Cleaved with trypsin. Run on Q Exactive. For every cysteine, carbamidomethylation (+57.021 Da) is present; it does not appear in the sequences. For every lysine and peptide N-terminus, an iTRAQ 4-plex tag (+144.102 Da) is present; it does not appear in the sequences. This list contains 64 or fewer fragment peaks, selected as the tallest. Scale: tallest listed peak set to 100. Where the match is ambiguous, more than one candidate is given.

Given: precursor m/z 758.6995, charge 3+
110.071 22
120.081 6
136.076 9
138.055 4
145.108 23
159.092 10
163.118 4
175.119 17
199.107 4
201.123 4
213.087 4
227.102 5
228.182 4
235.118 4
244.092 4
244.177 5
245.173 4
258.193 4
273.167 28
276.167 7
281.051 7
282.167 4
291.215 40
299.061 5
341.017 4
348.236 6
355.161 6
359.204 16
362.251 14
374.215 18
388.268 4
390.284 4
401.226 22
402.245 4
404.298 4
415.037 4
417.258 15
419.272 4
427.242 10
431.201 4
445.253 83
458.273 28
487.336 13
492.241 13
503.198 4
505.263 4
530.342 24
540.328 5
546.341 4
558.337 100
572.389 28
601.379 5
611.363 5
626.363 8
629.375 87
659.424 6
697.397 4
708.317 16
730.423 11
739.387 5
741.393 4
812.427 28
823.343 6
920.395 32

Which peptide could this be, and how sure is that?
VDVPAADLSDQVPDTDSETR (0.99)

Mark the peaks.
cleaved tag 145.108
y1 175.119
b1 244.177
y2 276.167
int(PAAD) 355.161
b2 359.204
b3 458.273
y4 492.241
b5 626.363
b6 697.397
y6 708.317
b7 812.427
y7 823.343
y8 920.395